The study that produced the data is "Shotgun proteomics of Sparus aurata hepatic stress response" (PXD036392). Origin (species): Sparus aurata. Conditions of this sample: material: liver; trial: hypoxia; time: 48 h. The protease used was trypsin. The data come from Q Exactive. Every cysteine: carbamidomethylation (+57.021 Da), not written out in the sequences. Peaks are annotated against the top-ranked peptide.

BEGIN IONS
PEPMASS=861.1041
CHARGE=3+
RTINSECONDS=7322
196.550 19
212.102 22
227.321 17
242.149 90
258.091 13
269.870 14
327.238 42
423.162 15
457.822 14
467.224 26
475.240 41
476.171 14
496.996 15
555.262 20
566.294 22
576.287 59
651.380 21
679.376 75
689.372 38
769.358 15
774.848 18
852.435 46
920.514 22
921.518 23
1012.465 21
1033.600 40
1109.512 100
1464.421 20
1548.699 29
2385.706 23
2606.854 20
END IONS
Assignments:
212.10 → int(PN)
242.15 → b3
258.09 → int(PC)
467.22 → int(PPSGQ)
475.24 → y4
555.26 → y9²⁺
566.29 → int(PPSGQV)
576.29 → y5
689.37 → y6
774.85 → y13²⁺
852.44 → y7
920.51 → b10
921.52 → b10 13C
1012.47 → y8
1033.60 → b11
1109.51 → y9
1548.70 → y13
Proposed sequence: LGALPPSGQVLPNNNPCYITGWGR
Chance of being right: 0.90
Also possible: nothing close
Mods: only the fixed ones
Molecular formula: C115H177N33O33S
Precursor mass error: -0.1 ppm
Explained intensity: 66%
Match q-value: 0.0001
Precursor neutral mass: 2580.290 Da